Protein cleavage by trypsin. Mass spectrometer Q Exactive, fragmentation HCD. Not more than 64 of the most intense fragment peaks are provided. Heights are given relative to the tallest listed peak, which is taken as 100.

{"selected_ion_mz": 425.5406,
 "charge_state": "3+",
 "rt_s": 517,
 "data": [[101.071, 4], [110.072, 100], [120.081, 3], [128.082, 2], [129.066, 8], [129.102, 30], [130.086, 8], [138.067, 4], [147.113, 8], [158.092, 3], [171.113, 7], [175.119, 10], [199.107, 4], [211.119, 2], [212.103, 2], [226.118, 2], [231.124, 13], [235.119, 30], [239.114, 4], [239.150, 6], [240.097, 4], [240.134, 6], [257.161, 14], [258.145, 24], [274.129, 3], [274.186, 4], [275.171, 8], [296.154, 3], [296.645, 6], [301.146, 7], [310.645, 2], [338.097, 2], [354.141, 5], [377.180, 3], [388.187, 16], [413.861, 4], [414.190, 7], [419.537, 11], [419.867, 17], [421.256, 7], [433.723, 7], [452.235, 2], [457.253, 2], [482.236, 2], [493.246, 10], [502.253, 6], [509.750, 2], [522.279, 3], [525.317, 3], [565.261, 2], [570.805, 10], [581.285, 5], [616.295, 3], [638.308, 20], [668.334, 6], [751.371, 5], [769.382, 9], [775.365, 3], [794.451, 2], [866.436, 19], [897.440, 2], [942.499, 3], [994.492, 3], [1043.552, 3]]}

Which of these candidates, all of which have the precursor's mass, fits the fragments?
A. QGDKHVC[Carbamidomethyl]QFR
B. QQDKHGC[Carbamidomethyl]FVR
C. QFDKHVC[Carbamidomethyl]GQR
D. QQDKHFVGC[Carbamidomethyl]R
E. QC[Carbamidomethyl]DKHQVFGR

Answer: B

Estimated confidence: very strong
Marked peaks:
ion	m/z
a1	101.071
Imm-H	110.072
Imm-F	120.081
y1-NH3	158.092
y1	175.119
b2-H2O	239.114
b2-NH3	240.097
y2-NH3	257.161
y2	274.186
b5-NH3(2+)	310.645
b3-H2O	354.141
y6(2+)	388.187
precursor-H2O(3+)	419.537
precursor-NH3(3+)	419.867
y3	421.256
y7(2+)	452.235
b4-H2O	482.236
y8(2+)	509.750
y9-NH3(2+)	565.261
y4	581.285
y5	638.308
y6	775.365